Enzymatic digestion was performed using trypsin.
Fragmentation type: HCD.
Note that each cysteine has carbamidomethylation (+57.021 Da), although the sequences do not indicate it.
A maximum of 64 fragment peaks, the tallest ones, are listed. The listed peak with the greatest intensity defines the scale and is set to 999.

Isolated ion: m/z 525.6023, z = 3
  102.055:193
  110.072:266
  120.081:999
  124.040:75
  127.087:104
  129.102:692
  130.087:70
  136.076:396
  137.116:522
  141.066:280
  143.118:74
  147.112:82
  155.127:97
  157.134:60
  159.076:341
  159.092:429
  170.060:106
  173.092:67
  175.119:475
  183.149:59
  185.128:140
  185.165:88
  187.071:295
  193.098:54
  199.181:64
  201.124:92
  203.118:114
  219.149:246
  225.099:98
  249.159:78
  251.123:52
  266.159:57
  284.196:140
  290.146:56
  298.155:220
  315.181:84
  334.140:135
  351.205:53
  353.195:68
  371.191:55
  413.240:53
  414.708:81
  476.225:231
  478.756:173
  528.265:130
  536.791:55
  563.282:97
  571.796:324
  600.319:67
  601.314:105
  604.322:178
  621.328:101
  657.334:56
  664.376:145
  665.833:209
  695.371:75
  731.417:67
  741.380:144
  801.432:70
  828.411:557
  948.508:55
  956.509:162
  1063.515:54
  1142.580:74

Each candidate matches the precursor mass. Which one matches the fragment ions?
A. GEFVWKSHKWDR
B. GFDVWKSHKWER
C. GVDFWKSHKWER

A = GEFVWKSHKWDR.

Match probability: 99%
Peaks accounted for: 102.055 immonium E; 110.072 immonium H; 120.081 immonium F; 159.076 a2; 159.092 immonium W; 175.119 y1; 187.071 b2; 225.099 internal SH; 266.159 internal HK; 290.146 y2; 315.181 internal WK; 334.140 b3; 353.195 internal KSH; 371.191 y5++; 414.708 y6++; 476.225 y3; 478.756 y7++; 563.282 y8-NH3++; 571.796 y8++; 604.322 y4; 621.328 y9++; 741.380 y5; 828.411 y6; 956.509 y7; 1142.580 y8